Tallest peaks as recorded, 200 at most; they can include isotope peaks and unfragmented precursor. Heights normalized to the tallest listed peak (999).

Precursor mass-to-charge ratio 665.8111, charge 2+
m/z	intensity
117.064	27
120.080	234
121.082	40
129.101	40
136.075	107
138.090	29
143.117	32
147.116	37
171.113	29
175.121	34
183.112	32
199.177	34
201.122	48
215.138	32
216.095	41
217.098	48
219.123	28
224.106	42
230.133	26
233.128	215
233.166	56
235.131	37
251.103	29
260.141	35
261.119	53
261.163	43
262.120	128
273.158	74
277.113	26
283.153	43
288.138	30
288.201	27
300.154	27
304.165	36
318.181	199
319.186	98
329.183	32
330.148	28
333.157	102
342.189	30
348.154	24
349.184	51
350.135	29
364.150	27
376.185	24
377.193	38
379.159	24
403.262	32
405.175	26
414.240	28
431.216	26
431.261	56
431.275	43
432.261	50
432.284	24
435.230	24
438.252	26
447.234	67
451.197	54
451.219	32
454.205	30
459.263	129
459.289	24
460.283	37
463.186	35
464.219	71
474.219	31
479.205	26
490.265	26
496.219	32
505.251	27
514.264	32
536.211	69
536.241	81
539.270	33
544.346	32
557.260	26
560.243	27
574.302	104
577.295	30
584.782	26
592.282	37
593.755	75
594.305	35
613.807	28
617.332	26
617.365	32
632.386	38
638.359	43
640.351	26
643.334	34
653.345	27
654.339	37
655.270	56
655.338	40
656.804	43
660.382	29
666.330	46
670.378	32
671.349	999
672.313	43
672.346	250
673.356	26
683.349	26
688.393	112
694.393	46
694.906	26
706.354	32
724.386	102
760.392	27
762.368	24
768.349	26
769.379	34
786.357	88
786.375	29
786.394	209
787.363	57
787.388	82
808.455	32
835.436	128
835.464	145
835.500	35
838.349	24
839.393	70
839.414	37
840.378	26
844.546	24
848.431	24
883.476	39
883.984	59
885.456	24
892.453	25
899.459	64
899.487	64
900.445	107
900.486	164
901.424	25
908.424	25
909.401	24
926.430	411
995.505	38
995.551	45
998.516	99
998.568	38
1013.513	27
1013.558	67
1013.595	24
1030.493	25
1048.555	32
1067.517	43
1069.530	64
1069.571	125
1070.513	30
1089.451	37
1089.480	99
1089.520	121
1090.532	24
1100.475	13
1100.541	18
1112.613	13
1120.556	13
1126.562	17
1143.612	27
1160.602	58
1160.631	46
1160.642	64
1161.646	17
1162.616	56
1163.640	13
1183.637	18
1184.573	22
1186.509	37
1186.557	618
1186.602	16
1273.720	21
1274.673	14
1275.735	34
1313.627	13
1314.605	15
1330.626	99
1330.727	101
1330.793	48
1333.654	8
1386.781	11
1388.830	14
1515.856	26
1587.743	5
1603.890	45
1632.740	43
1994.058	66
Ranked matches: {"GSPYSDFLDAMK": 0.98}
Monoisotopic mass: 1329.5911 Da; Intensity explained: 20%; Protein: ADF-H domain-containing protein (A0A0K0E5K6); Organism: Strongyloides stercoralis; Neutral mass: 1329.608 Da; Stretches of unproven order: G1-S2, D6-F7, A10-K12
Fragment annotation:
1186.557: y10
926.430: y8
120.080: imm(F)
136.075: imm(Y)
1089.480: y9
536.241: y9-H2O++
464.219: y4
839.393: y7
349.184: y3
656.804: precursor-H2O++
224.106: b3-H2O
121.082: imm(F) M+1
129.101: y1-H2O
260.141: y2-H2O
706.354: y6-H2O
577.295: y5
350.135: internal-SDF
300.154: internal-LDA
117.064: a2
405.175: b4
908.424: y8-H2O
348.154: internal-SPY
376.185: internal-DFL
909.401: y8-NH3

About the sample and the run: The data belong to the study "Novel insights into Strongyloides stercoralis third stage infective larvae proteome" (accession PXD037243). Sampled organism(s): Strongyloides stercoralis. The sample: material: infective third-stage larvae (iL3); time: 3 days agar plate culture; extract: RapiGest SF in TEAB lysate, tryptic digest. Cleavage enzyme: trypsin. Measurements were performed with TripleTOF 5600 as the instrument.